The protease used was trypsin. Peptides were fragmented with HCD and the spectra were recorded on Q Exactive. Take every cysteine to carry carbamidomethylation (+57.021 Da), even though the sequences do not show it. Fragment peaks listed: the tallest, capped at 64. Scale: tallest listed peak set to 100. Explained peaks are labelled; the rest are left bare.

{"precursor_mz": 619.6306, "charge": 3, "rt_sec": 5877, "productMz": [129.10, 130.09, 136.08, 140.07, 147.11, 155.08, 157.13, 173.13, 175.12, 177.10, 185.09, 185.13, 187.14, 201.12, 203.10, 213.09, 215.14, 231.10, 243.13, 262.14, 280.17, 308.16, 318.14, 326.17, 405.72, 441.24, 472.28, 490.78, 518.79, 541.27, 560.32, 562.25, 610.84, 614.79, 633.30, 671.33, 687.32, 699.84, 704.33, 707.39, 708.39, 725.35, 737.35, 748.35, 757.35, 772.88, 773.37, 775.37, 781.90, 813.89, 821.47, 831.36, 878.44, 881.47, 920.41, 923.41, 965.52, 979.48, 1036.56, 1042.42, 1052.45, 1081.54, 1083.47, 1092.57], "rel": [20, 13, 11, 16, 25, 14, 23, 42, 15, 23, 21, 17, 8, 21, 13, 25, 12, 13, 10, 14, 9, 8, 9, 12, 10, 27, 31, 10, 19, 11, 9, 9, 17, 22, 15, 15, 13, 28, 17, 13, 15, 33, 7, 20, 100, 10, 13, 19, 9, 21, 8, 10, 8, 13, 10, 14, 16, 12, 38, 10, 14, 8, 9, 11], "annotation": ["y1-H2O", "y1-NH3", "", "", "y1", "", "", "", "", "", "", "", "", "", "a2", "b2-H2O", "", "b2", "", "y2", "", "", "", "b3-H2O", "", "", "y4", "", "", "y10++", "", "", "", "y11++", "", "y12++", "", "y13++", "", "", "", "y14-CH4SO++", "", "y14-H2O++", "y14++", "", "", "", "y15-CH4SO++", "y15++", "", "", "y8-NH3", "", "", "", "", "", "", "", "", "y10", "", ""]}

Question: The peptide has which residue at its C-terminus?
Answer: Lysine, K.

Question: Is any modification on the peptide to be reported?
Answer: Yes, record deamidation on N4 and oxidation on M7.

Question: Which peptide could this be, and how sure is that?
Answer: {"ETLN[+0.9840]GLM[+15.9949]ADHTGQPLDK": "high"}

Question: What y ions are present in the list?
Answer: y1, y2, y4, y10, y11, y12, y13, y14 and y15.

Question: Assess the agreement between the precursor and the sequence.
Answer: The error is +4.2 ppm relative to the theoretical m/z of 619.6280.

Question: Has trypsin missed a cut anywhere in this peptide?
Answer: There are none.

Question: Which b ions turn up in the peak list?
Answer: b2.